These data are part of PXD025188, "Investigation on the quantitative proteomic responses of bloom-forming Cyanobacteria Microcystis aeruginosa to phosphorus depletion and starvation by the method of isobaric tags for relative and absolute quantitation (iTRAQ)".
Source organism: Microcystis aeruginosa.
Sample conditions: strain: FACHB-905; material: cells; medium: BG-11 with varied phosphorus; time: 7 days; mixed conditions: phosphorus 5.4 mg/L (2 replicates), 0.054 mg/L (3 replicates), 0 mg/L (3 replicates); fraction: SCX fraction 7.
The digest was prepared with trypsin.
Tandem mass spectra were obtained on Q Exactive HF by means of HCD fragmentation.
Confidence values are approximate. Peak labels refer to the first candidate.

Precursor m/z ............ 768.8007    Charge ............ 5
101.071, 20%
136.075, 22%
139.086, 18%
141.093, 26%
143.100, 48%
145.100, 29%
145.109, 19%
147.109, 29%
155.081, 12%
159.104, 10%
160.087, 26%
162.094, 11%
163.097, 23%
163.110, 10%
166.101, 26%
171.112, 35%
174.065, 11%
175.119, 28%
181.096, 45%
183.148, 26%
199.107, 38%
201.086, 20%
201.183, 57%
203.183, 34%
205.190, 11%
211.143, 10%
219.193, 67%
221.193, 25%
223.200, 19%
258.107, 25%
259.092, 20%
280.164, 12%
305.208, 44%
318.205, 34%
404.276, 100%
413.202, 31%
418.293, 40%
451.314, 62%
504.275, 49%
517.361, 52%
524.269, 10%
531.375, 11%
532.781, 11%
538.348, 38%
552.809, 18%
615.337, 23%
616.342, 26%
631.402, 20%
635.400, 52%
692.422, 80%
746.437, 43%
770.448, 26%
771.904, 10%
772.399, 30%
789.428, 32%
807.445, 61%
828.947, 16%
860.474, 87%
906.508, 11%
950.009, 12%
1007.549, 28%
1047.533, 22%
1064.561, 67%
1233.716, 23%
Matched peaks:
mz,ion
101.071,imm Q
155.081,int(GP)
171.112,int(GL)
181.096,int(PT-H2O)
199.107,int(PT)
201.086,int(AE)
258.107,int(AEG)
318.205,y3 2+
404.276,b1
413.202,int(PTVD)
451.314,y1
517.361,b2
538.348,y2
552.809,y8 2+
631.402,b3
635.400,y3
692.422,y4
746.437,b4
789.428,y5-H2O
807.445,y5
860.474,b5
906.508,y6
1007.549,b6
1047.533,b7-NH3
1064.561,b7
Leading candidate: [iTRAQ8plex]-VINDNFGLAEGLMTTVHSMTATQPTVDGPSK[iTRAQ8plex] (highly likely)
Modified residues: an iTRAQ 8-plex tag on the N-terminus and an iTRAQ 8-plex tag on K31
Chemical formula: C152[13C]14H271N43[15N]2O54S2
Calculated monoisotopic mass: 3838.9695 Da
Error: -0.6 ppm
Backbone bonds with an ion: 14 of 30
From protein: Glyceraldehyde-3-phosphate dehydrogenase (MAE_34890, B0JMM6)
Residues: 166-196
Order taken from the database: L8-Q23, P24-T25